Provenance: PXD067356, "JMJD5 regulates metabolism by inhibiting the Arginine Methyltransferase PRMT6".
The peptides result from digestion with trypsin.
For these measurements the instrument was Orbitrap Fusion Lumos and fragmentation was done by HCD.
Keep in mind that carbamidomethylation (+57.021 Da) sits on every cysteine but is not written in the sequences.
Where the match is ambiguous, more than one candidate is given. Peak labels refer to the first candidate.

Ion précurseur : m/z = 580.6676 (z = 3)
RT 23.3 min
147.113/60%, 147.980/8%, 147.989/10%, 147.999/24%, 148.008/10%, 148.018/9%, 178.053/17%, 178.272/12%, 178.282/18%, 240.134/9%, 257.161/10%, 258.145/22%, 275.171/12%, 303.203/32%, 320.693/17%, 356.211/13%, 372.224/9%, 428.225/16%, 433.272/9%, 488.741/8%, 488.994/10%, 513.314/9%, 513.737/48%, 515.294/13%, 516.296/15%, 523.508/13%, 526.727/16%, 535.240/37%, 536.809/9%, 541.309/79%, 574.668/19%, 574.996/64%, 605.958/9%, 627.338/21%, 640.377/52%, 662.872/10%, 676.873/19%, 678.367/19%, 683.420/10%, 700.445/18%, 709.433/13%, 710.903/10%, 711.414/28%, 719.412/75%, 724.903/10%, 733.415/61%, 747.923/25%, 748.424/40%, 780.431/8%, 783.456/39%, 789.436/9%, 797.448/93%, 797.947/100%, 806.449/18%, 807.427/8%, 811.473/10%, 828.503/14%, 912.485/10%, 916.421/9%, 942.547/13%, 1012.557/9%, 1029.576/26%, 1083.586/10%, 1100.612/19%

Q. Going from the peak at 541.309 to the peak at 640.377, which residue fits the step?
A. The difference is 99.068, which corresponds to valine (V), residue mass 99.068.

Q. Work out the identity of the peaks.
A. y1 = 147.113, y2 = 275.171, y6 = 700.445, y7 = 828.503, y8 = 942.547, y9 = 1029.576, y9^2+ = 515.294, y10 = 1100.612, b4 = 428.225, b5 = 541.309, b6 = 640.377, b6^2+ = 320.693, b7 = 711.414, b7^2+ = 356.211, b9 = 912.485, b12^2+ = 627.338, b13^2+ = 676.873, b14^2+ = 733.415, b15^2+ = 797.448, y2-H2O = 257.161, y2-NH3 = 258.145, y6-NH3 = 683.420, y7-NH3 = 811.473, y9-NH3 = 1012.557, y10-NH3 = 1083.586, b8-H2O = 780.431, b14-NH3^2+ = 724.903, a5 = 513.314, p-H2O^3+ = 574.668, p-NH3^3+ = 574.996, b15^2+ M+1 = 797.947

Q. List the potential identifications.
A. RSPSIVASNQGRVLQK [99%]